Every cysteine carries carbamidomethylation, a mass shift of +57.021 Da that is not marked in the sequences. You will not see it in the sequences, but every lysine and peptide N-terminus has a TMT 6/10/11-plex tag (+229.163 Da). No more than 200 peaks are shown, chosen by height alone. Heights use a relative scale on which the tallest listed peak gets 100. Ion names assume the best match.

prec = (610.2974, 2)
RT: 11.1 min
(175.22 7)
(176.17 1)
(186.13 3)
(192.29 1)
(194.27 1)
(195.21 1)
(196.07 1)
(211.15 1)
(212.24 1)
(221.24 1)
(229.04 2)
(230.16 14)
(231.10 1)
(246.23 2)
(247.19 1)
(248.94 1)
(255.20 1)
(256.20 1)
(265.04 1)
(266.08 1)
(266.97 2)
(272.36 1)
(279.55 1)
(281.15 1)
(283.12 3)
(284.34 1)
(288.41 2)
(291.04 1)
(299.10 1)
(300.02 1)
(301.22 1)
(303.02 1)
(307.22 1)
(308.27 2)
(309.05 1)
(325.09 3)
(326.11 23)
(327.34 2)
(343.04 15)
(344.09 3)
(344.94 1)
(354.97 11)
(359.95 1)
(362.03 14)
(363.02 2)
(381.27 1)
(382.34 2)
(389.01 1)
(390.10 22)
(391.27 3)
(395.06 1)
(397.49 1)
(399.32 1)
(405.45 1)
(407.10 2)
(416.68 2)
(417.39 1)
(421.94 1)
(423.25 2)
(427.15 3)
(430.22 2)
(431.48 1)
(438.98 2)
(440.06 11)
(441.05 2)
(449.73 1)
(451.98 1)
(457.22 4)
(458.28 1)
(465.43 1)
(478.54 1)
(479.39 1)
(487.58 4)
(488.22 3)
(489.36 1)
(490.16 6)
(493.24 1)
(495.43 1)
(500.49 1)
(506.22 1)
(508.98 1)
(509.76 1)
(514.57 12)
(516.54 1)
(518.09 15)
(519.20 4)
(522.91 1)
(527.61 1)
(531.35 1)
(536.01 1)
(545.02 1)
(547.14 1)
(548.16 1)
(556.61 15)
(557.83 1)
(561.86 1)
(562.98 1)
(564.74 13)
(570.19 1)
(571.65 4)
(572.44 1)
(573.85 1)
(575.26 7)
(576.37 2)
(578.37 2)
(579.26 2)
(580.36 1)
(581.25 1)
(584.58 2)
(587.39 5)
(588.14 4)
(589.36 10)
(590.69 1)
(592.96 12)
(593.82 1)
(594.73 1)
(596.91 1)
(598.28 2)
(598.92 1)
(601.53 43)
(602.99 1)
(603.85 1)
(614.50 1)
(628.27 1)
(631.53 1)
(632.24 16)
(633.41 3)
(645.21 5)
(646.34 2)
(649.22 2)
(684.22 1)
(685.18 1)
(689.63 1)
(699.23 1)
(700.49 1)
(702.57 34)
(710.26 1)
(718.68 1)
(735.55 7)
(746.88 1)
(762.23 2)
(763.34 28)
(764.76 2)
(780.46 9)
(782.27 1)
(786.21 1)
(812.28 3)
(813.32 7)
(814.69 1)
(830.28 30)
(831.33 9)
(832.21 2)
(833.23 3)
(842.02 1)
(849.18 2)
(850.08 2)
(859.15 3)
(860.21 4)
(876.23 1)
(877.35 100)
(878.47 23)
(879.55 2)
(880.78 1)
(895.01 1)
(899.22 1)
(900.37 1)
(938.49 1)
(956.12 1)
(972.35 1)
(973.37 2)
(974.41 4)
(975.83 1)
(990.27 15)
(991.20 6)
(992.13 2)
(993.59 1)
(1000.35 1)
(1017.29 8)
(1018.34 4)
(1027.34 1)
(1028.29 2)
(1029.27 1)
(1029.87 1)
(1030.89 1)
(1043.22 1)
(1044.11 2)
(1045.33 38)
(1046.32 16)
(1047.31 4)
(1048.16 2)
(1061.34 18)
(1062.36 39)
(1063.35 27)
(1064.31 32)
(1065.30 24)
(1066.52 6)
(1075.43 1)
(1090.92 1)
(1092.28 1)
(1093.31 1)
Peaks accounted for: y1 = 175.22 | y2 = 246.23 | y3-H2O = 325.09 | y3-NH3 = 326.11 | y3 = 343.04 | a1 = 362.03 | b1 = 390.10 | b1 iso1 = 391.27 | y4-NH3 = 440.06 | y4-NH3 iso1 = 441.05 | y4 = 457.22 | y4 iso1 = 458.28 | a2 = 490.16 | b2 = 518.09 | b2 iso1 = 519.20 | b3 = 575.26 | b3 iso1 = 576.37 | y5 = 588.14 | p-H2O²⁺ = 601.53 | b4 = 632.24 | b4 iso1 = 633.41 | y6 = 645.21 | y6 iso1 = 646.34 | y7 = 702.57 | b5 = 763.34 | y8-NH3 = 813.32 | y8 = 830.28 | y8 iso1 = 831.33 | b6-NH3 = 860.21 | b6 = 877.35 | b6 iso1 = 878.47 | b7 = 974.41 | b8 = 1045.33 | b8 iso1 = 1046.32
Possible identities:
#1 CQGGMNPAR (prob. 99%)
Mods: only the fixed ones; Molecular formula: C45[13C]4H83N16[15N]O15S2; Theoretical neutral mass: 1218.5801 Da; Share of listed intensity explained: 53%; Bond coverage: 8 of 8; Protein match: Sortilin (Sort1, Q6PHU5)

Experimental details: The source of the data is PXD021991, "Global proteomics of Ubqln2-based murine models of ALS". Organisms in this study: Homo sapiens and Mus musculus. Experimental condition: material: hippocampus; tmt channels: Ubqln2 knockout and wild type littermates mixed; method: TMT10-plex SPS-MS3, Orbitrap Fusion; fraction: 10. Protease used: trypsin. Fragmentation technique: CID. Expect fragment mass errors of up to 0.5 m/z.